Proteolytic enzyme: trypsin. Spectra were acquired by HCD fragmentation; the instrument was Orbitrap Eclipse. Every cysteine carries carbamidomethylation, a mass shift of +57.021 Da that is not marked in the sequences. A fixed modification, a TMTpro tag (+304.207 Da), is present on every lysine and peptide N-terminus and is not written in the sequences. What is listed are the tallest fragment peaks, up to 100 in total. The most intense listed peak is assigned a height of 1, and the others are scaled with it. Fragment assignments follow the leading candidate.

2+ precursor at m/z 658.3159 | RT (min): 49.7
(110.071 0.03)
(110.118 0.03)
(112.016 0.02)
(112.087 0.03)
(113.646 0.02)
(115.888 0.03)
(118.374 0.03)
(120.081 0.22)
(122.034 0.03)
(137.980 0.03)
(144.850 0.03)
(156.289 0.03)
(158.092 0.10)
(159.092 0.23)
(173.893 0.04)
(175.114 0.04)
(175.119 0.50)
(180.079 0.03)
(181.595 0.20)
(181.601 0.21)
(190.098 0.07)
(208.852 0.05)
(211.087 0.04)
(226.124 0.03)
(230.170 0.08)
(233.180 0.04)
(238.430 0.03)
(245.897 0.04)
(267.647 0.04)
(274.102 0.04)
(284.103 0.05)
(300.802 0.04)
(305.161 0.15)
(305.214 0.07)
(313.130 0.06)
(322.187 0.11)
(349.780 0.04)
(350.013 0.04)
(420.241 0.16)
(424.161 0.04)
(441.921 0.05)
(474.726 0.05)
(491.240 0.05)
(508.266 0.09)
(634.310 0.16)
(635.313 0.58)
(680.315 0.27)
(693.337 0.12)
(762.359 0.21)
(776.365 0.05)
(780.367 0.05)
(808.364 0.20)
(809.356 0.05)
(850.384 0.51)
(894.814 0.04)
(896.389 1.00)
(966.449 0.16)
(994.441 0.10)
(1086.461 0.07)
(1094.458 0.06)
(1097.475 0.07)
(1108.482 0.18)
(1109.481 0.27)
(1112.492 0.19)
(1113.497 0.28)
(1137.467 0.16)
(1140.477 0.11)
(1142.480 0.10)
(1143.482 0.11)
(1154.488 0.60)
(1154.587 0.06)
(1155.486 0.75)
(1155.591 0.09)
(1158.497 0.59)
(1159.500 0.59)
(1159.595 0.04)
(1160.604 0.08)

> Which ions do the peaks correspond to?
175.119: y1
322.187: y2
508.266: y3
680.315: y5
809.356: y6
896.389: y7
420.241: b1
693.337: b4
808.364: b5
994.441: b6
158.092: y1-NH3
305.161: y2-NH3
491.240: y3-NH3
780.367: a5
966.449: a6
274.102: int. SEG
112.087: imm(R-NH3)
120.081: imm(F)
159.092: imm(W)
305.214: intact tag

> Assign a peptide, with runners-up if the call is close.
DSEGS[+27.9949]WFR
Conf.: 0.90